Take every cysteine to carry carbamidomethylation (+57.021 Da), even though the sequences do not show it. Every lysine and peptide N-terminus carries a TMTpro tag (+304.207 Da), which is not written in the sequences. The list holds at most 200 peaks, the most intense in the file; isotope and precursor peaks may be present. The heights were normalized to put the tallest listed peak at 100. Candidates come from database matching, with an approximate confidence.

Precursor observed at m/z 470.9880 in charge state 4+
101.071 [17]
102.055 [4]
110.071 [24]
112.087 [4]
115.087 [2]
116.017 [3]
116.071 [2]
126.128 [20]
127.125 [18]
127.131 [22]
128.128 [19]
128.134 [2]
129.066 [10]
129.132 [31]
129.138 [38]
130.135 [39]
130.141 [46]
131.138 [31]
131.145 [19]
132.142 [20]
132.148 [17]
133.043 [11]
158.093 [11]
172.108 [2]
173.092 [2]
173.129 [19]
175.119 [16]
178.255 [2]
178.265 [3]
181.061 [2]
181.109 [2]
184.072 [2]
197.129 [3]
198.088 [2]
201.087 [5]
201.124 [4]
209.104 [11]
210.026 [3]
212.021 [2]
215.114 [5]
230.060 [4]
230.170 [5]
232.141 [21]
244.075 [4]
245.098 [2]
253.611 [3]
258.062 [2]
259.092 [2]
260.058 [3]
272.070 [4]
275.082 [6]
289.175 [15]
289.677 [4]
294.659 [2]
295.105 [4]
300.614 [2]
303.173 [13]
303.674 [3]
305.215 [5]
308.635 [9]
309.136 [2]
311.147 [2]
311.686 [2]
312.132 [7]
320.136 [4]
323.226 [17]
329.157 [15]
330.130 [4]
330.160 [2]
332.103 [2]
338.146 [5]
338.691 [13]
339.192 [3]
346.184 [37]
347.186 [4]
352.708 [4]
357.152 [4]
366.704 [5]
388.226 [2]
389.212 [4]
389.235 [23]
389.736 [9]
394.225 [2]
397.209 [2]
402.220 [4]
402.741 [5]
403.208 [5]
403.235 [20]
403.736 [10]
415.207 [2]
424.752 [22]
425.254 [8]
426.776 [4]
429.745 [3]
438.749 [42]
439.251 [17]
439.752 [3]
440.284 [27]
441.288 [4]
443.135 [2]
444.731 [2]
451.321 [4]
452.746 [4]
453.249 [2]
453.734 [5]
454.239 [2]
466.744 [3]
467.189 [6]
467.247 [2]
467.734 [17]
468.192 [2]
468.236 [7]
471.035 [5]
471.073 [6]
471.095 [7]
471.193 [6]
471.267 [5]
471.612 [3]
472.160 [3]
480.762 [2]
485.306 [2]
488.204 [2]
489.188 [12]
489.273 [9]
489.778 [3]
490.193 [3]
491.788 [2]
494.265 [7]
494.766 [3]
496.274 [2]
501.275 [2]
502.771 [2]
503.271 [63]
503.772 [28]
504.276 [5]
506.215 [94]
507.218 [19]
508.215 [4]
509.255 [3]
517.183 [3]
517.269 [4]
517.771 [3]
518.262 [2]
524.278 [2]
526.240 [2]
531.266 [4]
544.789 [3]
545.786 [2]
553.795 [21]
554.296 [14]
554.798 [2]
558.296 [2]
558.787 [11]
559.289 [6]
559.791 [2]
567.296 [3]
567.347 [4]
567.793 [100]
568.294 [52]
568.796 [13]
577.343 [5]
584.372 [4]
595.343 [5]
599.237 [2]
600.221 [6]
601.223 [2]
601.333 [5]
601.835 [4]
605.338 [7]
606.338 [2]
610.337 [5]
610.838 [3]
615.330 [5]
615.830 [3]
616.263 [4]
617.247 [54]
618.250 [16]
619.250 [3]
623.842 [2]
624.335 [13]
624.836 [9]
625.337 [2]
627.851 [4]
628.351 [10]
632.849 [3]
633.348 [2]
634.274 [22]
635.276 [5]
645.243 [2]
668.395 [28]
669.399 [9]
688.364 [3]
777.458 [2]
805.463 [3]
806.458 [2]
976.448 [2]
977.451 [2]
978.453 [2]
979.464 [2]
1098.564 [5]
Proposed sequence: TVYHAEEIQCNGR
Confidence: 0.99
Chemical formula: C73[13C]7H126N22[15N]2O26S
Calculated mass: 1879.9171 Da
Precursor mass error: +3.1 ppm
Share of listed intensity explained: 68%
Cleavages seen: 10 of 12
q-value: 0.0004
From protein: Cysteine and glycine-rich protein 3 (Csrp3, P50462)
Protein's organism: Mus musculus
Neutral mass: 1879.923 Da
Annotated peaks:
* 175.119 = y1 +R
* 232.141 = y2 +G
* 346.184 = y3 +N
* 506.215 = y4 +C
* 253.611 = y4++
* 634.274 = y5 +Q
* 668.395 = b3 +TVY
* 403.235 = b4++ +H
* 438.749 = b5++ +A
* 503.271 = b6++ +E
* 567.793 = b7++ +E
* 624.335 = b8++ +I
* 688.364 = b9++ +Q
* 158.093 = y1-NH3
* 215.114 = y2-NH3
* 329.157 = y3-NH3
* 488.204 = y4-H2O
* 489.188 = y4-NH3
* 245.098 = y4-NH3++
* 617.247 = y5-NH3
* 394.225 = b4-H2O++
* 429.745 = b5-H2O++
* 494.265 = b6-H2O++
* 558.787 = b7-H2O++
* 615.330 = b8-H2O++
* 173.092 = AE-CO internal
* 181.109 = HA-CO internal
* 201.087 = AE internal
* 209.104 = HA internal
* 259.092 = EE internal
* 275.082 = CN internal
* 320.136 = HAE-H2O internal
* 330.130 = AEE internal
* 332.103 = CNG internal
* 338.146 = HAE internal
* 467.189 = HAEE internal
* 101.071 = imm Q
* 102.055 = imm E
* 110.071 = imm H
* 112.087 = imm R-NH3
* 133.043 = imm C(cam)
* 305.215 = whole tag
* 126.128 = reporter ion
* 127.125 = reporter ion
* 127.131 = reporter ion
* 128.128 = reporter ion
* 128.134 = reporter ion
* 129.132 = reporter ion
* 129.138 = reporter ion
* 130.135 = reporter ion
* 130.141 = reporter ion
* 131.138 = reporter ion
* 131.145 = reporter ion
* 132.142 = reporter ion
* 132.148 = reporter ion
* 330.160 = y3-NH3 isotope
* 347.186 = y3 isotope
* 403.736 = b4++ isotope
* 439.251 = b5++ isotope
* 439.752 = b5++ 2nd isotope
* 468.192 = HAEE internal isotope
* 490.193 = y4-NH3 isotope
* 494.766 = b6-H2O++ isotope
* 503.772 = b6++ isotope
* 504.276 = b6++ 2nd isotope
* 507.218 = y4 isotope
* 559.289 = b7-H2O++ isotope
* 559.791 = b7-H2O++ 2nd isotope
* 568.294 = b7++ isotope
* 568.796 = b7++ 2nd isotope
* 615.830 = b8-H2O++ isotope
* 618.250 = y5-NH3 isotope
* 619.250 = y5-NH3 2nd isotope
* 624.836 = b8++ isotope
* 625.337 = b8++ 2nd isotope
* 635.276 = y5 isotope
* 669.399 = b3 isotope

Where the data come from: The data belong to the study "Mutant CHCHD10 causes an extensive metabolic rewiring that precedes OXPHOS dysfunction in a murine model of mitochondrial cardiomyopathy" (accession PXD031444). The sample originates from Mus musculus. Conditions of this sample: material: heart. Peptides were generated by digestion with trypsin. The mass spectrometer used was Orbitrap Fusion Lumos, with HCD as the fragmentation method.